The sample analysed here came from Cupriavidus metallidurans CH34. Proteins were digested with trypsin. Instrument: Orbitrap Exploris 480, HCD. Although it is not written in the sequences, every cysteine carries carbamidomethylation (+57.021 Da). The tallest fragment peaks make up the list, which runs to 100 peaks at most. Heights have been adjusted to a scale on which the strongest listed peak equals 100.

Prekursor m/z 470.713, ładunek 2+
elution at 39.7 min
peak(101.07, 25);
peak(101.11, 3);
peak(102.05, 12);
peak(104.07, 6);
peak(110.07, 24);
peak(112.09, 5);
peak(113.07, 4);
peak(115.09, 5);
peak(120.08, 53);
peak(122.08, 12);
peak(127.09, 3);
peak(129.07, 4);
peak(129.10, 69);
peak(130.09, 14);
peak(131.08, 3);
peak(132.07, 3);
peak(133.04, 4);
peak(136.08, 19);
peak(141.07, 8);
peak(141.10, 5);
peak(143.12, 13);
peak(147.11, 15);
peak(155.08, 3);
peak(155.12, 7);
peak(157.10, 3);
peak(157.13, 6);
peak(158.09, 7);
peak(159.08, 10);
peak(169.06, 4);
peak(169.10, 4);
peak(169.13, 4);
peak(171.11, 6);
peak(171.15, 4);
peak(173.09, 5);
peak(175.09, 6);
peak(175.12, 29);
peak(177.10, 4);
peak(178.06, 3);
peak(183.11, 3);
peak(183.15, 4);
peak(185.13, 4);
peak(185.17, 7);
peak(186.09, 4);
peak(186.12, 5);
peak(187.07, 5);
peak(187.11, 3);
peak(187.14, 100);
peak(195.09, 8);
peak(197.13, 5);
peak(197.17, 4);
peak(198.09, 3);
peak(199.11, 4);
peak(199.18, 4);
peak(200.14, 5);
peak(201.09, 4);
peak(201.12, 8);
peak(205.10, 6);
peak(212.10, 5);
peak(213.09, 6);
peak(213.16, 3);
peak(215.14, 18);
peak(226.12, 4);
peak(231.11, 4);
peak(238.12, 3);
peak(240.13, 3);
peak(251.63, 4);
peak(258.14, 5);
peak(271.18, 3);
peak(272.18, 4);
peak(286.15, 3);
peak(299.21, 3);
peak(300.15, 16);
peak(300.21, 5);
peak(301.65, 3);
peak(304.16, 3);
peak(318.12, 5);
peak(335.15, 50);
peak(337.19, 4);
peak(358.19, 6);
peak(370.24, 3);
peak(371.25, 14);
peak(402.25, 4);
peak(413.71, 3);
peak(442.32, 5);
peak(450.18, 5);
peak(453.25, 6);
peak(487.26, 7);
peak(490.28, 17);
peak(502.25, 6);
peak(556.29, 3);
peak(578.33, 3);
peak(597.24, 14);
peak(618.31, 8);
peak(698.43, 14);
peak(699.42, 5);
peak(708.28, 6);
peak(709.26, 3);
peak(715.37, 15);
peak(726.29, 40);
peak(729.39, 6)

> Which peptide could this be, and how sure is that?
TLEFN[Deamidated]CR 0.99

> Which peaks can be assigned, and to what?
imm E (102.05) | imm R-NH3 (112.09) | imm F (120.08) | imm C(cam) (133.04) | y1-NH3 (158.09) | y1 (175.12) | a2 (187.14) | b2-H2O (197.13) | b2 (215.14) | y2-NH3 (318.12) | y2 (335.15) | y3 (450.18) | y4 (597.24) | y5-H2O (708.28) | y5-NH3 (709.26) | y5 (726.29)

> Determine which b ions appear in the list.
b2.

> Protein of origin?
Phosphoribosylamine--glycine ligase (purD, Q1LQA6), residues 282 to 288.

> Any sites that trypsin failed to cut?
No, none.

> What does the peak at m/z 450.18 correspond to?
The ion y3 gives the peak at m/z 450.18; it corresponds to the last 3 residues (NCR), charge 1+.